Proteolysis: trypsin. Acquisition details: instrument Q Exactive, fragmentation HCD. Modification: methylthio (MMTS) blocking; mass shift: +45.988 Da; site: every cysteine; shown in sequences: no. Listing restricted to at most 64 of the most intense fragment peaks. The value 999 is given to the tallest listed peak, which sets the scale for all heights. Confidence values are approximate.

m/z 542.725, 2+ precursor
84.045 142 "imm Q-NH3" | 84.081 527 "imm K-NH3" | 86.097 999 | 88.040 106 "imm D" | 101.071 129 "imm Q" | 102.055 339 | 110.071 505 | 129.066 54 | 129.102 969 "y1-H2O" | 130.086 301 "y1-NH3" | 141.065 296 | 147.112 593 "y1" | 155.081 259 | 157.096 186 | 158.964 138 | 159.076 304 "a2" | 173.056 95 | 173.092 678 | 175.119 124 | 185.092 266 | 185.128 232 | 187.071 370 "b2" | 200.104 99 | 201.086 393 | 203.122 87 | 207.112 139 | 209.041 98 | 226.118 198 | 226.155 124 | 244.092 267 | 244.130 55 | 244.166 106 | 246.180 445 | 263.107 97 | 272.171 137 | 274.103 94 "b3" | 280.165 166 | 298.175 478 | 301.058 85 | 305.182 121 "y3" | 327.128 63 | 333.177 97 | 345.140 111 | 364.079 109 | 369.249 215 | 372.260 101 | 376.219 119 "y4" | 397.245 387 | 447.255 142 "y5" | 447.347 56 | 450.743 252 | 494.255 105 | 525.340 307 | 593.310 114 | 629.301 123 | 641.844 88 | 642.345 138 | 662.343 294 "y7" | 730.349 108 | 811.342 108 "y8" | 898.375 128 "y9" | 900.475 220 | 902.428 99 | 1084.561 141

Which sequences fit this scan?
ADSCSQAAGTK (confidence 99%)

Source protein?
Splicing factor, arginine/serine-rich 19 (SCAF1, Q9H7N4), residues 947 to 957.